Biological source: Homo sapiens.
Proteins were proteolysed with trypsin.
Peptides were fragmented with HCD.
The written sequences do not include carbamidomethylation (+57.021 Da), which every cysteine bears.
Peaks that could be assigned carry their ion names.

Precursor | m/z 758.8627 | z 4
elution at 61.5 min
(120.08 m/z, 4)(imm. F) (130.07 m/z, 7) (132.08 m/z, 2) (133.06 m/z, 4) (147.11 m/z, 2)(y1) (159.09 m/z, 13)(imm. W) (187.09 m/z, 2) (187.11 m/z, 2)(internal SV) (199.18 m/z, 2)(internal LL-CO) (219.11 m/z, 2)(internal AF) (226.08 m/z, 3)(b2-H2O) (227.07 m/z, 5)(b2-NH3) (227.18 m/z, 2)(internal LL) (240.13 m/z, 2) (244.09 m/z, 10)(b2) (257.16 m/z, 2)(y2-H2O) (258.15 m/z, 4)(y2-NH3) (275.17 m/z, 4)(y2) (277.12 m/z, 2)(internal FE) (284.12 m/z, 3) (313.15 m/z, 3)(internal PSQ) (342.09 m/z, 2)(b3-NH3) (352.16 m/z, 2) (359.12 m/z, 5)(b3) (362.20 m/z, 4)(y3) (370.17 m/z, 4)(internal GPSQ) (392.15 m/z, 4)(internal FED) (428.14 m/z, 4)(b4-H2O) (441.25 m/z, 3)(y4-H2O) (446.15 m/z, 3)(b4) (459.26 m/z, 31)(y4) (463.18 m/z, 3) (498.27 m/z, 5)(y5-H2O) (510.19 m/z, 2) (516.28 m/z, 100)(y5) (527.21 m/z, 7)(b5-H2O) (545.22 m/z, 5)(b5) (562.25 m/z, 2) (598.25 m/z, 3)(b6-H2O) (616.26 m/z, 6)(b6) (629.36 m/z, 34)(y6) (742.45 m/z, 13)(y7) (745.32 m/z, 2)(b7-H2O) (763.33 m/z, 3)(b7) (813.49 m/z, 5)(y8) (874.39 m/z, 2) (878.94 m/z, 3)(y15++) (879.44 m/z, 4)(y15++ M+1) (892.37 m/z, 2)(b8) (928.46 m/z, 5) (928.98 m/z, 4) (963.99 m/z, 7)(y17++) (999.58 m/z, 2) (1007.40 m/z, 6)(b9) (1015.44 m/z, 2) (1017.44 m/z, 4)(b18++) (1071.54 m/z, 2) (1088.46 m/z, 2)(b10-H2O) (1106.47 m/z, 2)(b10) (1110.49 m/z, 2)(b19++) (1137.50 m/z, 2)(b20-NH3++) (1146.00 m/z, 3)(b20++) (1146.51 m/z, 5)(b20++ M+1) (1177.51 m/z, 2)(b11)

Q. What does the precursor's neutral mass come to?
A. 3031.422 Da. Working: subtract the proton mass 1.00728 from the m/z, then multiply by 4.

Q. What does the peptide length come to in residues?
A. Peptide length = 27 residues.

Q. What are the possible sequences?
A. DQDSVAFEDVAVNFTHEEWALLGPSQK
Reliability: 99%

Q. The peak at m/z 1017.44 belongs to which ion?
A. m/z 1017.44 is identified as b18++, representing the first 18 residues (DQDSVAFEDVAVNFTHEE), charge 2+.

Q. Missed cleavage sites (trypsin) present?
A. No missed sites.

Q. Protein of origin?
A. Zinc finger protein 44 (ZNF44, P15621), residues 48 to 74.

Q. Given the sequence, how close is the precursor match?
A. theoretical_mz=758.8623; error=+0.6 ppm.